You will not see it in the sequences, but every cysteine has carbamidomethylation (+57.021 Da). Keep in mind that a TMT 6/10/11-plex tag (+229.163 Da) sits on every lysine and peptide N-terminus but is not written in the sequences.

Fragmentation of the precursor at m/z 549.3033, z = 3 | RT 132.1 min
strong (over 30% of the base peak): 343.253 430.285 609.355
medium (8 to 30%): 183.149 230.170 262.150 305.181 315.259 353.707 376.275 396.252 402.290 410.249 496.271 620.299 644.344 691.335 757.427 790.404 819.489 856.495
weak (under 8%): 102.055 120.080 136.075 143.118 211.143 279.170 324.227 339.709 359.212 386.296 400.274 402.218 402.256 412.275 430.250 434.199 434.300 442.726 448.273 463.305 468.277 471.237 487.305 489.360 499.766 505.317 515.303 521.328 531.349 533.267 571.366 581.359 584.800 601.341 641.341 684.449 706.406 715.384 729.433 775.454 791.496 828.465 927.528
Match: DGIELVVASVGDSR 0.99
Modifications: only the fixed ones; Elemental formula: C67[13C]4H121N18[15N]O25; Calculated mass: 1644.8886 Da; Matched intensity: 26%; Protein match: PPM-type phosphatase domain-containing protein (PPM1K, A0ABI7ZDR5); Organism: Felis catus; Neutral mass: 1644.888 Da; Order not shown by the fragments: D1-G2, G11-D12, S13-R14
Peak annotations: y2 = 262.150; y4 = 434.199; y5 = 533.267; y6 = 620.299; y7 = 691.335; y8 = 790.404; b2 = 402.218; b3 = 515.303; b4 = 644.344; b5 = 757.427; b6 = 856.495; a3 = 487.305; a5 = 729.433; immonium E = 102.055; whole tag = 230.170

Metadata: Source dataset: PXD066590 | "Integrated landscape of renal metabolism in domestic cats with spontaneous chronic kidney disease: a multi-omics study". Species: Felis catus. Recorded for this sample: material: kidney cortex. Digest: trypsin. Measured on Orbitrap Fusion Lumos.